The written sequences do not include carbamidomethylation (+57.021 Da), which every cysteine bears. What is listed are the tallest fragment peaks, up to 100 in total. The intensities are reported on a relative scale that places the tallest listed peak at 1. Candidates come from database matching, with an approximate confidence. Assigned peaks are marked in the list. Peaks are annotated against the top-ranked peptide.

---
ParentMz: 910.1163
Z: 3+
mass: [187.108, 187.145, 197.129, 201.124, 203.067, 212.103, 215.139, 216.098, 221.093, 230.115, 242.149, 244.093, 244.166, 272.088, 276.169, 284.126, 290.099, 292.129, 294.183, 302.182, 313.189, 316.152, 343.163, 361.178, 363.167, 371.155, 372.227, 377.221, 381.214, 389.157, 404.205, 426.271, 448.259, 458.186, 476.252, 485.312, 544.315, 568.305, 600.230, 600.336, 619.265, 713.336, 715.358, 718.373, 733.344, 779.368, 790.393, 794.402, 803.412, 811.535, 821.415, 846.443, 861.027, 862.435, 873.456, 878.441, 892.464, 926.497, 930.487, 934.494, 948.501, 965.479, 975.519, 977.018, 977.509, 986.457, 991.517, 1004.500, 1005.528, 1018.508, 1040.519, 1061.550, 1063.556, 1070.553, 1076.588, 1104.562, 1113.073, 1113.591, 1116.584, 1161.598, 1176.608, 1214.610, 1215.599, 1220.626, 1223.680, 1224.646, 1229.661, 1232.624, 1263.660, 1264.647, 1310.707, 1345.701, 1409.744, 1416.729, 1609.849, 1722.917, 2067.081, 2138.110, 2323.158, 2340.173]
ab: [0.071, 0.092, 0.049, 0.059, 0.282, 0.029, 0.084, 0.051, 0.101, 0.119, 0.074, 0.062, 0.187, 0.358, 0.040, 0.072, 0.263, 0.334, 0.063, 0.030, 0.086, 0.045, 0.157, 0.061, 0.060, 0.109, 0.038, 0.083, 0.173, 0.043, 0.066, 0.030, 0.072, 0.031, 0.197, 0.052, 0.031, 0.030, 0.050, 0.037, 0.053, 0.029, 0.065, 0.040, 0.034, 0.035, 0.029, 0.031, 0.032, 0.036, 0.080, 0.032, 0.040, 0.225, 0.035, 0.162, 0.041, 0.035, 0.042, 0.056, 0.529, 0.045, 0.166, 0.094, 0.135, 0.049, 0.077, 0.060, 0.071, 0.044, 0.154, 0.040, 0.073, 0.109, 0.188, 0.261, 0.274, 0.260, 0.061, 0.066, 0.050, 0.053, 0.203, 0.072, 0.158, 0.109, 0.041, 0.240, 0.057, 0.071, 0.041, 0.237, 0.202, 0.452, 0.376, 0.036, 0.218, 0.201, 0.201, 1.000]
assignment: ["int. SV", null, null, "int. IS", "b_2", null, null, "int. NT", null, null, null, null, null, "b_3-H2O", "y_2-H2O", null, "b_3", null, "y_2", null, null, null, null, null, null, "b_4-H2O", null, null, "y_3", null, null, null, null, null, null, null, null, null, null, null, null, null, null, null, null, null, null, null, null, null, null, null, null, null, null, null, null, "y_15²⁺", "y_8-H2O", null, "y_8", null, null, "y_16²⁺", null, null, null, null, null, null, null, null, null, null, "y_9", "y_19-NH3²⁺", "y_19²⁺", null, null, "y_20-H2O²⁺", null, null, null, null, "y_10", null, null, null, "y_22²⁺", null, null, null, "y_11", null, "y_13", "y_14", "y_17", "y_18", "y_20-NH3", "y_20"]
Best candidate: SDSVDSANTEISLWFKPEELVSFK
Match confidence: confident
Modifications: none | Share of listed intensity explained: 46% | Cleavages seen: 16 of 23 | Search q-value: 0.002 | Taxon: Danio rerio | Observed mass: 2727.327 Da | Peptide ends: one end was not made by the enzyme

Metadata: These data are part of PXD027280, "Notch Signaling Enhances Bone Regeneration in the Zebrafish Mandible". The sample material stems from Danio rerio. Enzyme used for proteolysis: trypsin. For these measurements the instrument was Q Exactive HF. Multiply charged fragments may be listed at their singly charged m/z, since the data were charge-deconvoluted.